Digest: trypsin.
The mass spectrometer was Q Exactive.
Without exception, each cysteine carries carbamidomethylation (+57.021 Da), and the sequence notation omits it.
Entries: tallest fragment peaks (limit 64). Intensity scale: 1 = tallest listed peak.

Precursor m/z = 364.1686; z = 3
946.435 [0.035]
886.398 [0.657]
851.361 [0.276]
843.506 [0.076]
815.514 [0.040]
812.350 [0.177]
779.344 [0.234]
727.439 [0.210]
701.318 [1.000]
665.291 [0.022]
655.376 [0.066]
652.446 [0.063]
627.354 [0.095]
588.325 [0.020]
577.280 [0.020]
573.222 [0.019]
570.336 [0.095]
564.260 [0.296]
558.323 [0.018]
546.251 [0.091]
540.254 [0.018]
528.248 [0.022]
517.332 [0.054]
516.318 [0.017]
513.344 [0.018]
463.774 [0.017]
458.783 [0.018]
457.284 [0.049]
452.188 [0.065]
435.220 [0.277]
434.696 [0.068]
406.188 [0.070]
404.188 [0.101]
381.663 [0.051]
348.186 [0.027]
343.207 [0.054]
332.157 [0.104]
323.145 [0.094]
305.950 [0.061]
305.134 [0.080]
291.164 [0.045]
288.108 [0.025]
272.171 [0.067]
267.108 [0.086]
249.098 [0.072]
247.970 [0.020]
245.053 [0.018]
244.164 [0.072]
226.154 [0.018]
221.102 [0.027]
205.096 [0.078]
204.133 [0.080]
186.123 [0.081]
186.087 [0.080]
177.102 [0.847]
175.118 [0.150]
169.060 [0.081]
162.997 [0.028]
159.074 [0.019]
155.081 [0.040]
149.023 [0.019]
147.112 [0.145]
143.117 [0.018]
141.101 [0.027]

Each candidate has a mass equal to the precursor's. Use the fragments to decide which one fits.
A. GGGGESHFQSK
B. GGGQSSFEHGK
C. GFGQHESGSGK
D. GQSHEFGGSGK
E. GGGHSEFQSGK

C; GFGQHESGSGK.

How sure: high, 99%
Marked peaks: y1 at 147.11; a2 at 177.10; int. GQ at 186.09; y2-H2O at 186.12; y2 at 204.13; b2 at 205.10; int. HE-H2O at 249.10; int. HE at 267.11; y3 at 291.16; int. GQH at 323.15; y4 at 348.19; y8-H2O++ at 406.19; y9-H2O++ at 434.70; y5 at 435.22; int. GQHE at 452.19; y6-H2O at 546.25; y6 at 564.26; y7 at 701.32; y8-NH3 at 812.35; y9 at 886.40